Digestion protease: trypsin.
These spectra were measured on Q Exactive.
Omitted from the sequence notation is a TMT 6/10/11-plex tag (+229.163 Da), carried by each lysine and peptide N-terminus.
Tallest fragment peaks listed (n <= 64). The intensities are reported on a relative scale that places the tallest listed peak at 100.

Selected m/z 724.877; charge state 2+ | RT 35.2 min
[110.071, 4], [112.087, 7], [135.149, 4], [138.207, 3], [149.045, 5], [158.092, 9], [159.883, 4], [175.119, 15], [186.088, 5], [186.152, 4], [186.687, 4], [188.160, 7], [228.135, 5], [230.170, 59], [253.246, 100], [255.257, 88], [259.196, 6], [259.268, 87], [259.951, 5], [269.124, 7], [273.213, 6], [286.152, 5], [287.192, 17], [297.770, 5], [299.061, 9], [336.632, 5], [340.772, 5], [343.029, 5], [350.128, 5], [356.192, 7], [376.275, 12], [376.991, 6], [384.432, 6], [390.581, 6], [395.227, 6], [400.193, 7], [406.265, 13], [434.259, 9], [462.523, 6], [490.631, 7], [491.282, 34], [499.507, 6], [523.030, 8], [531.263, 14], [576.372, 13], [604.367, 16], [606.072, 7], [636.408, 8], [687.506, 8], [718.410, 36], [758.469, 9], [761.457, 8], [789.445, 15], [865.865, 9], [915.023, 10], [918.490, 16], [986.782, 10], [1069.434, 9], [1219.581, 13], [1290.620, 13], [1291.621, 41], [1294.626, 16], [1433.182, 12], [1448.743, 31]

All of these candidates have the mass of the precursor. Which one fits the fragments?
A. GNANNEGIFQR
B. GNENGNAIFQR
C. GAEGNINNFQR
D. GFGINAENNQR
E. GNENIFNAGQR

Answer: D (GFGINAENNQR). For the b and y ions, the match counts are 2 for A, 2 for B, 2 for C, 9 for D and 2 for E.

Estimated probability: 99%
Assigned peaks: 175.119 is y1, 531.263 is y4, 287.192 is b1, 434.259 is b2, 491.282 is b3, 604.367 is b4, 718.410 is b5, 789.445 is b6, 918.490 is b7, 158.092 is y1-17, 286.152 is y2-17, 400.193 is y3-17, 259.196 is a1, 406.265 is a2, 576.372 is a4, 1448.743 is prec, 356.192 is int(GINA), 112.087 is immonium R-17, 230.170 is cleaved tag